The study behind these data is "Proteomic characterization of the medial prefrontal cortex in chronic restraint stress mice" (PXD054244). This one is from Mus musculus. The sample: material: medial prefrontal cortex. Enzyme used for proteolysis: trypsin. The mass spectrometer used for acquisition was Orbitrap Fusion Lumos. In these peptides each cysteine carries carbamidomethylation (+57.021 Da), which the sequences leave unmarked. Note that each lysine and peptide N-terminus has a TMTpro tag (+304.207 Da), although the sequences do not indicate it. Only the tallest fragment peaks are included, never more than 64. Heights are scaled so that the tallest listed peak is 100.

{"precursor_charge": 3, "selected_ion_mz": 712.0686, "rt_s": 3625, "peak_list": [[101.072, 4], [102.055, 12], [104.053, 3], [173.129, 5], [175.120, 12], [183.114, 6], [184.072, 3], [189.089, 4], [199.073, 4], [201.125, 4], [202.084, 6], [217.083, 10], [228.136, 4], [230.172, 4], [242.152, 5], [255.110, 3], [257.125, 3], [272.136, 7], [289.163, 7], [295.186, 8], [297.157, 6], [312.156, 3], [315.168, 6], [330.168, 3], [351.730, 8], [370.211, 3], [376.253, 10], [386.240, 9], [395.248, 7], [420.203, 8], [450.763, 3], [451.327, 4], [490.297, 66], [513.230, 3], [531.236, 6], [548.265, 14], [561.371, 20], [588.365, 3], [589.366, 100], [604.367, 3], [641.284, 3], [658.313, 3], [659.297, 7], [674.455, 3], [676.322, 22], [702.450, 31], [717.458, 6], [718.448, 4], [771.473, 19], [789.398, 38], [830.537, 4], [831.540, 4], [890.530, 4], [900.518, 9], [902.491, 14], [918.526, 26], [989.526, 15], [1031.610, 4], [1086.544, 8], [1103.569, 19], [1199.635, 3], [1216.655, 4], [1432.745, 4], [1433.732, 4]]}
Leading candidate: ANVISELNSILQQMNR (90%)
Elemental formula: C84[13C]7H157N25[15N]2O29S
Precursor error: +14.2 ppm
Intensity explained: 81%
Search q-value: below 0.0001
From protein: SH3 and multiple ankyrin repeat domains protein 2 (Shank2, Q80Z38)
Taxon: Mus musculus
Residues whose order the peaks leave open: S5-E6
Peak labels: immonium Q = 101.072 | immonium E = 102.055 | immonium M = 104.053 | internal IS-CO = 173.129 | y(1) = 175.120 | internal IS-H2O = 183.114 | internal NS-H2O = 184.072 | internal SE-CO = 189.089 | internal SE-H2O = 199.073 | internal IS = 201.125 | internal NS = 202.084 | internal SE = 217.083 | internal LN = 228.136 | internal LQ = 242.152 | internal QQ = 257.125 | y(2)-NH3 = 272.136 | y(2) = 289.163 | internal LNS-H2O = 297.157 | internal ISE-H2O = 312.156 | internal LNS = 315.168 | internal ISE = 330.168 | internal LQQ = 370.211 | b(1) = 376.253 | y(3) = 420.203 | b(2) = 490.297 | y(4)-NH3 = 531.236 | y(4) = 548.265 | a(3) = 561.371 | b(3) = 589.366 | y(5)-NH3 = 659.297 | a(4) = 674.455 | y(5) = 676.322 | b(4) = 702.450 | b(5)-H2O = 771.473 | a(6) = 890.530 | b(6)-H2O = 900.518 | y(7) = 902.491 | b(6) = 918.526 | y(8) = 989.526 | b(7) = 1031.610 | y(9)-NH3 = 1086.544 | y(9) = 1103.569 | y(10)-NH3 = 1199.635 | y(10) = 1216.655